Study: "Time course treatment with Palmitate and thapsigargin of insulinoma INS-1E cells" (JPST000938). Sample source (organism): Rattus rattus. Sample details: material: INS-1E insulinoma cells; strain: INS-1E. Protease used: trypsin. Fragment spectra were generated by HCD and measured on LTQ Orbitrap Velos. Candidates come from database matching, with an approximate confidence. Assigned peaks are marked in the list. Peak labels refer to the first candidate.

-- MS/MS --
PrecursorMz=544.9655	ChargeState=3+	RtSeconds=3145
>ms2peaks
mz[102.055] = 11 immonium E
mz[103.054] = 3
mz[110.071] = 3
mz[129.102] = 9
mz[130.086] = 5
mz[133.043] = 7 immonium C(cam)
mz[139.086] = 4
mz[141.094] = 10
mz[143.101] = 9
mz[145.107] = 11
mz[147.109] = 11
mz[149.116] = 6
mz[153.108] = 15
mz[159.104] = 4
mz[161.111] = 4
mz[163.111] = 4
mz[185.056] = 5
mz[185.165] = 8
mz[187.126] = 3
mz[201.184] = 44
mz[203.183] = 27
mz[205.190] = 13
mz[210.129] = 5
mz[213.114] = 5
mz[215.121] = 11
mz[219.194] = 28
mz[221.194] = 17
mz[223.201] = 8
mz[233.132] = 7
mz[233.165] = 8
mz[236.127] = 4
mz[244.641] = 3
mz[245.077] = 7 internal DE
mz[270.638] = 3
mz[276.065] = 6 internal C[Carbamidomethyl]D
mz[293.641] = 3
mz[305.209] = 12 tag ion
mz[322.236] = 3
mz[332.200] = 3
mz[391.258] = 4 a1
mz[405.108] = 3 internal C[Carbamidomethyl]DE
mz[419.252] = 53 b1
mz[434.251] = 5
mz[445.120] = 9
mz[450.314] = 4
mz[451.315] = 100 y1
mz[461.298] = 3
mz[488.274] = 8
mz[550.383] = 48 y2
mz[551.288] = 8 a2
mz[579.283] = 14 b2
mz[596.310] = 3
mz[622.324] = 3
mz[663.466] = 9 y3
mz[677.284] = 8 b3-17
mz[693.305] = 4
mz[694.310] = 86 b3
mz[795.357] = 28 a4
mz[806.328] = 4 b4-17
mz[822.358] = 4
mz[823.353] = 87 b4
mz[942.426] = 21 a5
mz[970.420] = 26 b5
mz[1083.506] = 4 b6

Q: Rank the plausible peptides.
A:
#1 [iTRAQ8plex]-NC[Carbamidomethyl]DEFLVK[iTRAQ8plex]: 0.99

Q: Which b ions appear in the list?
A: b1, b2, b3, b4, b5 and b6.